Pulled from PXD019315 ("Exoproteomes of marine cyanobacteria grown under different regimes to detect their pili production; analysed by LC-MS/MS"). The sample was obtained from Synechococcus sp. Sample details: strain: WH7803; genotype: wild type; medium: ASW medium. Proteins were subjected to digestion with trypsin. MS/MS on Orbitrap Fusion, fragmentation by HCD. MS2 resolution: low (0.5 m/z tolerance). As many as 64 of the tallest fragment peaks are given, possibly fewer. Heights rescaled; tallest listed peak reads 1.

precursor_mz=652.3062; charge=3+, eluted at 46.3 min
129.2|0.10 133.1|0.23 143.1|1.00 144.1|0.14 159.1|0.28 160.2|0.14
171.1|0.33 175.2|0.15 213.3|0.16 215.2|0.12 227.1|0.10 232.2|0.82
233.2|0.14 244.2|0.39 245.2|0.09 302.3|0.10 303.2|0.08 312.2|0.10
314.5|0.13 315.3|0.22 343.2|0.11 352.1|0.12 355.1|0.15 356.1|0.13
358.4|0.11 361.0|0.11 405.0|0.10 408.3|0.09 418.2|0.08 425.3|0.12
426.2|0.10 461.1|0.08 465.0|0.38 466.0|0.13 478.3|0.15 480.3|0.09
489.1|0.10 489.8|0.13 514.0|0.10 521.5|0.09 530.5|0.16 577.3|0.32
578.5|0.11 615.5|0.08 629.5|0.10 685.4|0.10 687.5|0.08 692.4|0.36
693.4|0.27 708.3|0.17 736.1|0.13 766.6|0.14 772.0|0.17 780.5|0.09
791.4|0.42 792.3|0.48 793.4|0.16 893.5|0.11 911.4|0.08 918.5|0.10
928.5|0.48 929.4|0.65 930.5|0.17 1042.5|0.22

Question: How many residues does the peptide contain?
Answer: Length: 18 residues.

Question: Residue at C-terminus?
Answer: R, that is, arginine.

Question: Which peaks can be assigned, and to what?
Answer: 175.2 y1 +R; 232.2 y2 +G; 478.3 y4 +MD; 577.3 y5 +V; 692.4 y6 +D; 791.4 y7 +V; 928.5 y8 +H; 465.0 y8 2+; 521.5 y9 2+ +I; 736.1 y13 2+; 171.1 b2 +AV; 911.4 y8-NH3; 143.1 a2; 159.1 immonium W; 578.5 y5 isotope

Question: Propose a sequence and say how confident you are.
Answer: AVDQAGADWIHVDVMDGR (almost certain, 99%)